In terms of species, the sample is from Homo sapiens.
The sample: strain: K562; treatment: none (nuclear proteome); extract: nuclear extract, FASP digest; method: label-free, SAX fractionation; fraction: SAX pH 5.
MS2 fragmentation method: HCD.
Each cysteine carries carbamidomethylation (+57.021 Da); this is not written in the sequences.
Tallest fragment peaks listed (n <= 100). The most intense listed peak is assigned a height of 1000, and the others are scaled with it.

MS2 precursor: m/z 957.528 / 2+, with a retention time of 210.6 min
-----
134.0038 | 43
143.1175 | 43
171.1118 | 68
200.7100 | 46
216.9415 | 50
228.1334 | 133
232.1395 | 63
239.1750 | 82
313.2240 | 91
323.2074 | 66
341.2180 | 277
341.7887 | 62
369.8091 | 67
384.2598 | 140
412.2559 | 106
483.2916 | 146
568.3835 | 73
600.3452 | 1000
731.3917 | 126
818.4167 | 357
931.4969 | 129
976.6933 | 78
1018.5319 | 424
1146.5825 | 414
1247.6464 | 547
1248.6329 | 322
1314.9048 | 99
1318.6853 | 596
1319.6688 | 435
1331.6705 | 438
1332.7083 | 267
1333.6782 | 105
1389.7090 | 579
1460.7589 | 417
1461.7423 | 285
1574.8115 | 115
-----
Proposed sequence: GIGLLAAATQSLSMPASLGR
Est. probability: 0.99
Runners-up: none found
Mods: none; Chemical formula: C82H144N24O26S; Theoretical neutral mass: 1913.0404 Da; Share of listed intensity explained: 64%; Cleavages seen: 14 of 19; Protein: Matrin-3 (MATR3, P43243); Position in protein: 25-44
Fragment matches: 143.1175 [a2], 171.1118 [b2], 228.1334 [b3], 232.1395 [y2], 313.2240 [a4], 323.2074 [b4-H2O], 341.2180 [b4], 600.3452 [y6], 731.3917 [y7], 818.4167 [y8], 931.4969 [y9], 1018.5319 [y10], 1146.5825 [y11], 1247.6464 [y12], 1318.6853 [y13], 1389.7090 [y14], 1460.7589 [y15]